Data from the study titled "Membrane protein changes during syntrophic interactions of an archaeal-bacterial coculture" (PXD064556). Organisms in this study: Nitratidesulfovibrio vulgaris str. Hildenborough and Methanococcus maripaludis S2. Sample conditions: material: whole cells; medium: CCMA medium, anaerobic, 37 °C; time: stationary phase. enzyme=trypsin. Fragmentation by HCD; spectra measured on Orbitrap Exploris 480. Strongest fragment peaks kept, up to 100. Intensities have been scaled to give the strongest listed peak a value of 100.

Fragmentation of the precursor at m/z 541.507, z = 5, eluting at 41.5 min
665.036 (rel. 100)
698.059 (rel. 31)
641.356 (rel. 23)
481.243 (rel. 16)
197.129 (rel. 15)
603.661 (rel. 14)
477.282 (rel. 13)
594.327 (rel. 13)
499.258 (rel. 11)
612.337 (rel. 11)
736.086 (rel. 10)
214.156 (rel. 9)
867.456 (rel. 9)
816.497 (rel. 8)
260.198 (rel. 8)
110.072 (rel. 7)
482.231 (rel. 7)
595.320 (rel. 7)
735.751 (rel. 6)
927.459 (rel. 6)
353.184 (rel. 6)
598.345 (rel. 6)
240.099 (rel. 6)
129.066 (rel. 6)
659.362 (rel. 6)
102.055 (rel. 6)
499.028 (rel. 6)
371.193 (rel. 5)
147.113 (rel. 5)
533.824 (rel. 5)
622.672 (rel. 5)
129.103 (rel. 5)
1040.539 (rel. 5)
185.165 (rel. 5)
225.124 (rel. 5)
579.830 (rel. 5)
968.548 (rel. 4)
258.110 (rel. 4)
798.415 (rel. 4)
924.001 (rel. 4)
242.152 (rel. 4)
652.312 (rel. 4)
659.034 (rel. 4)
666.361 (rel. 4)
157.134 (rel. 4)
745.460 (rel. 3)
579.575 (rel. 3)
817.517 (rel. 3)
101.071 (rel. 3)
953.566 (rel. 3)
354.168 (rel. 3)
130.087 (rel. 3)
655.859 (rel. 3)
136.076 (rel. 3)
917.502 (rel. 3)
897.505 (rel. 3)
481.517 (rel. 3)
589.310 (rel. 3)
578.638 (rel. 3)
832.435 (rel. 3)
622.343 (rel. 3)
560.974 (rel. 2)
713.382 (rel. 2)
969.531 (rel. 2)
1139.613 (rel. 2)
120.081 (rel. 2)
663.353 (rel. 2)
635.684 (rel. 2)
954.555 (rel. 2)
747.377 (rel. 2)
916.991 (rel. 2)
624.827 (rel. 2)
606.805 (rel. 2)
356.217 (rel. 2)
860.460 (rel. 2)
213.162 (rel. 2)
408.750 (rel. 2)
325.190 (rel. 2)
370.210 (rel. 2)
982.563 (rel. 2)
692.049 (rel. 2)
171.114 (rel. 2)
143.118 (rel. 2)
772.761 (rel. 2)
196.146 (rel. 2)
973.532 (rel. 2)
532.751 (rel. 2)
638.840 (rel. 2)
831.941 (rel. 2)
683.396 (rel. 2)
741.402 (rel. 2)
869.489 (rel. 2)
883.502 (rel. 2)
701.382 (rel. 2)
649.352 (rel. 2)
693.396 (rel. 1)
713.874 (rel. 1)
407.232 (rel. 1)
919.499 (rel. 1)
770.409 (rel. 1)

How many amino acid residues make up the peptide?
The peptide has 23 residues.

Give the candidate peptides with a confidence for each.
#1 QIEQLVALQRVDDEIHAIRSELK (99%)

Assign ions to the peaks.
101.07 = a1 | 102.06 = Imm-E | 110.07 = Imm-H | 129.10 = y1-H2O | 130.09 = y1-NH3 | 143.12 = internal VA-CO | 147.11 = y1 | 171.11 = internal VA | 185.17 = internal LV-CO | 213.16 = internal LV | 214.16 = a2 | 225.12 = b2-NH3 | 240.10 = internal EQ-H2O | 242.15 = b2 | 258.11 = internal EQ | 260.20 = y2 | 353.18 = b3-H2O | 354.17 = b3-NH3 | 356.22 = y9+++ | 371.19 = b3 | 408.75 = y7++ | 477.28 = y8++ | 481.24 = b4-H2O | 482.23 = b4-NH3 | 499.26 = b4 | 533.82 = y9++ | 560.97 = y14+++ | 594.33 = b5-H2O | 598.35 = y10++ | 603.66 = y15+++ | 612.34 = b5 | 641.36 = y16+++ | 655.86 = y11++ | 665.04 = y17+++ | 693.40 = b6-H2O | 698.06 = y18+++ | 735.75 = y19+++ | 736.09 = y19+++ M+1 | 745.46 = y6 | 816.50 = y7 | 867.46 = b15-NH3++ | 953.57 = y8